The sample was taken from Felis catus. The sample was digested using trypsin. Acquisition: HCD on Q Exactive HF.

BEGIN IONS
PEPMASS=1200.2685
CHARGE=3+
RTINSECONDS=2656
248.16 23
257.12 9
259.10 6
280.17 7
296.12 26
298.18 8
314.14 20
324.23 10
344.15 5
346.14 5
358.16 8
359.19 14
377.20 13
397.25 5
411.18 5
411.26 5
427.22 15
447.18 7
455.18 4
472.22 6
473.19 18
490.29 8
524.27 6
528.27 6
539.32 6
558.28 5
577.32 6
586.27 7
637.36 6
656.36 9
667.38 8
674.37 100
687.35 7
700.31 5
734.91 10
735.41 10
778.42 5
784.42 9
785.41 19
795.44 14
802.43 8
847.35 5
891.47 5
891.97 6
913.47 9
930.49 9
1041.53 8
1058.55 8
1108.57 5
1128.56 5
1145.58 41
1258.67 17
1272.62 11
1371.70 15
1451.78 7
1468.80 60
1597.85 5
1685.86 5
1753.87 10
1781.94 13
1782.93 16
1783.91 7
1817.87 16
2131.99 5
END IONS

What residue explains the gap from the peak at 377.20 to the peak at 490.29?
gap=113.09; residue=leucine or isoleucine (L/I); residue mass=113.08

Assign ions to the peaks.
248.16 y2+, 377.20 y3+, 490.29 y4+, 577.32 y5+, 674.37 y6+, 802.43 y7+, 930.49 y8+, 1058.55 y9+, 1145.58 y10+, 1258.67 y11+, 1468.80 y13+, 734.91 y13++, 1597.85 y14+, 1781.94 y16+, 891.47 y16++, 358.16 b3+, 473.19 b4+, 586.27 b5+, 700.31 b7+, 847.35 b8+, 1272.62 b12+, 1371.70 b13+, 1817.87 b18+, 359.19 y3-H2O+, 656.36 y6-H2O+, 784.42 y7-H2O+, 785.41 y7-NH3+, 913.47 y8-NH3+, 1041.53 y9-NH3+, 1128.56 y10-NH3+, 1451.78 y13-NH3+, 455.18 b4-H2O+, 1753.87 b18-CH4SO+, 558.28 a5+, 257.12 internal QQ, 259.10 internal SGN, 280.17 internal PTV-H2O, 296.12 internal PSE-H2O, 298.18 internal PTV, 314.14 internal PSE, 324.23 internal PLL, 346.14 internal SSGN, 397.25 internal PTVV, 411.26 internal PLLS, 427.22 internal SEPL, 472.22 internal SQQQ, 524.27 internal PSEPL, 528.27 internal PSLET, 539.32 internal PLLSQ, 637.36 internal PSEPLL, 667.38 internal PLLSQQ, 735.41 y13++ M+1, 891.97 y16++ M+1, 1782.93 y16+ M+1

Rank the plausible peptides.
  DLEDLGGM[Oxidation]KPTVVTSSGNPSEPLLSQQQPSLETK, very strong, 99%

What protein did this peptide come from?
Anion exchange protein (SLC4A1, A0ABI7ZBZ1), residues 202 to 235.

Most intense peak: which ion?
The signal at m/z 674.37 is annotated y6+: the last 6 residues (PSLETK), charge 1+.